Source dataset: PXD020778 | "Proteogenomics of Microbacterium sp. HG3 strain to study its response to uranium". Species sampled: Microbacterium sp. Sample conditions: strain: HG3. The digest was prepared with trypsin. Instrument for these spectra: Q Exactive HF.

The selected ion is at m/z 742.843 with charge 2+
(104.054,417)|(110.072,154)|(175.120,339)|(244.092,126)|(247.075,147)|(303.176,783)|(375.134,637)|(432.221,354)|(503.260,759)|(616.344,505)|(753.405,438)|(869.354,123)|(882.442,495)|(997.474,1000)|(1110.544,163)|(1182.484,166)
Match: MDQLDEHLAEQR [99%]
Formula: C60H97N19O23S
Matched intensity: 97%
Bonds covered: 10 of 11
Source protein: GTPase Der (der, A0A4Y4BCM1)
Neutral mass: 1483.671 Da
Interpreted peaks:
mz,ion
175.12,y1 +R
303.18,y2 +Q
432.22,y3 +E
503.26,y4 +A
616.34,y5 +L
753.41,y6 +H
882.44,y7 +E
997.47,y8 +D
1110.54,y9 +L
247.08,b2 +MD
375.13,b3 +Q
869.35,b7
244.09,int(DQ)
104.05,imm(M)
110.07,imm(H)